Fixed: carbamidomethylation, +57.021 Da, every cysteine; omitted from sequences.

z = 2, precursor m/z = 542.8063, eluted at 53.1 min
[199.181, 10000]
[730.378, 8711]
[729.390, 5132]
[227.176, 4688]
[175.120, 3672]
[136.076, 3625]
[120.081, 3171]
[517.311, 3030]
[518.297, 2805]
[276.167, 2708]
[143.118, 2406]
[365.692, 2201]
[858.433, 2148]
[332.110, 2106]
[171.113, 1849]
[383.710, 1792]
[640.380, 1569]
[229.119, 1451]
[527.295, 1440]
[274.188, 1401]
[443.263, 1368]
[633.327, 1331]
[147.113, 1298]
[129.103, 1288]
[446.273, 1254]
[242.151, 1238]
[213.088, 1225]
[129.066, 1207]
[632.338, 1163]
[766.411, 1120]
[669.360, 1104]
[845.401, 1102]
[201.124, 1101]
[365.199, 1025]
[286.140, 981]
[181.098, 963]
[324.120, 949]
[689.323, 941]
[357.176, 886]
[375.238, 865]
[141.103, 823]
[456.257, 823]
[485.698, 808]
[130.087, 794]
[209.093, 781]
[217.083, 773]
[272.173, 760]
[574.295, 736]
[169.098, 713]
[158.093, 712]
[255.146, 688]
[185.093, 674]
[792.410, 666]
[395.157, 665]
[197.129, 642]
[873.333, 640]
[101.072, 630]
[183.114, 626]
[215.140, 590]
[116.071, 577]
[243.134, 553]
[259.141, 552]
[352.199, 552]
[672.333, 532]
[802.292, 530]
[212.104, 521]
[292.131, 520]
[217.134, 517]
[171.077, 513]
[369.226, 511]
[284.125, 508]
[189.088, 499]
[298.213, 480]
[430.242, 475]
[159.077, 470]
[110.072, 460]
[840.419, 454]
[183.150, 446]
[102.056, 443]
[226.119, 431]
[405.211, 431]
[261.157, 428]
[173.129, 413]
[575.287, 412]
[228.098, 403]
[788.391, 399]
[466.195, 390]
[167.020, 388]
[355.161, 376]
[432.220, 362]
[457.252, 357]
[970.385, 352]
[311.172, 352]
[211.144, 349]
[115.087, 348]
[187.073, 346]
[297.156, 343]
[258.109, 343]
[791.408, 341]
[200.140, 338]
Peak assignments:
y1 175.120
y2 276.167
y3 375.238
y4 446.273
y5 517.311
y6 632.338
y7 729.390
y7++ 365.199
y8 858.433
b2 227.176
y1-NH3 158.093
y2-NH3 259.141
y8-H2O 840.419
b8-NH3 792.410
a2 199.181
int AAV 242.151
int N(deam)AA 258.109
int PN(deam)A 284.125
int PN(deam)AA 355.161
int N(deam)AAV 357.176
Imm-E 102.056
Suggested sequence: LIEPN(deam)AAVTR
Conf.: 99%
Modifications: deamidation on N5 | Formula: C47H81N13O16 | Calculated monoisotopic mass: 1083.5924 Da | Precursor error: +5.2 ppm | Explained intensity: 35% | Cleavages seen: 8 of 9 | Taxon: Homo sapiens

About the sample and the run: The biological material was derived from Homo sapiens. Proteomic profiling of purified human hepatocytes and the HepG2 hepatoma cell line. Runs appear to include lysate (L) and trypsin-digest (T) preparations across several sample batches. Sample details: method: Q Exactive, LC-MS/MS. Enzymatic digestion was performed using trypsin. Fragmentation = HCD.